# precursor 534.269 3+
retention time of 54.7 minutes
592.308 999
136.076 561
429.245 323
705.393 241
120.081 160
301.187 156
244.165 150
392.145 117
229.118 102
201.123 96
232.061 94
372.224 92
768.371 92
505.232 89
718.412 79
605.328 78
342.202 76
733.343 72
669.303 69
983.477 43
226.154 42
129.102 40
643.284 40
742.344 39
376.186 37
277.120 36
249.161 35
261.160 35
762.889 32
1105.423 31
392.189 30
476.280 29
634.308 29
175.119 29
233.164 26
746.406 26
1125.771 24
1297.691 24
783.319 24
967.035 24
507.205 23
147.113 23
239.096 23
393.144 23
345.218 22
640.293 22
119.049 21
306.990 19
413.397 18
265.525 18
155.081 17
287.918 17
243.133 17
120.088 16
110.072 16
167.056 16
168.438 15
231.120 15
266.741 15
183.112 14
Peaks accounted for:
y1	147.113
y2	244.165
y3	301.187
y4	372.224
y5	429.245
y6	592.308
y7	705.393
y9	983.477
b2	229.118
b3	342.202
b6	733.343
y1-H2O	129.102
y2-H2O	226.154
a2	201.123
internal GP	155.081
internal IF-CO	233.164
internal IF	261.160
internal FE	277.120
internal DIF	376.186
internal FED	392.145
internal DIFE	505.232
immonium F	120.081
immonium Y	136.076
Peptide matches:
1) IDIFEDYIYGAGPK - almost certain
Modified residues: none
Chemical formula: C76H109N15O23
Calculated mass: 1599.7821 Da
Share of listed intensity explained: 75%
Cleavages seen: 11 of 13
Protein: Low-density lipoprotein receptor-related protein 1B (LRP1B, Q9NZR2)
Neutral mass: 1599.785 Da
Order not fixed by the main ion series: I1-D2, F4-E5

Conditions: Taxon: Homo sapiens. The sample was digested using trypsin. Fragmentation was done with HCD.